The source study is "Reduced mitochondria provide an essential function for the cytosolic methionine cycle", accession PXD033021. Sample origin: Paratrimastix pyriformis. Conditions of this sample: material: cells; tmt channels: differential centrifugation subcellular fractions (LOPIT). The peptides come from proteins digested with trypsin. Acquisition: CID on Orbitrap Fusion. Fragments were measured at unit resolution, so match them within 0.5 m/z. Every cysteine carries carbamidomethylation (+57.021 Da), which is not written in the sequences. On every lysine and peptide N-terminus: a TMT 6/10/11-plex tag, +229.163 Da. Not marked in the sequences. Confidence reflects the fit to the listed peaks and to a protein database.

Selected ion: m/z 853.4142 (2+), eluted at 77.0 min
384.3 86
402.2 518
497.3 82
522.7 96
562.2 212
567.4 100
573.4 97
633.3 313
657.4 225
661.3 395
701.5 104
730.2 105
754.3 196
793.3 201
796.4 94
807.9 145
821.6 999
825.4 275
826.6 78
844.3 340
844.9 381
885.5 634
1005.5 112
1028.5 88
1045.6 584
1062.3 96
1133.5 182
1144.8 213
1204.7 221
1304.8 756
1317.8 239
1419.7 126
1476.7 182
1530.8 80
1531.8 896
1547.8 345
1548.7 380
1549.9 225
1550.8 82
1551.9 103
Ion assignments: 384.3 (b2-H2O); 402.2 (b2); 562.2 (b3); 573.4 (y5); 633.3 (a4); 661.3 (b4); 701.5 (y7); 793.3 (a5); 821.6 (b5); 844.3 (precursor-H2O²⁺); 885.5 (y9); 1005.5 (b7); 1028.5 (y10-NH3); 1045.6 (y10); 1062.3 (b8); 1133.5 (b9); 1144.8 (y11); 1204.7 (b10); 1304.8 (y12); 1317.8 (b11); 1419.7 (y13); 1531.8 (b13)
What it could be:
1. GDCVCPSGAALVDR (99%)
Modifications: only the fixed ones | Molecular formula: C66[13C]4H117N20[15N]O24S2 | Explained intensity: 70% | Cleavages seen: 11 of 13 | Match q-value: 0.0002 | Protein: Transmembrane protein (PAPYR_10435, A0ABQ8UAZ3) | Position in protein: 104-117 | Species: Paratrimastix pyriformis | Order not shown by the fragments: P6-S7, V12-D13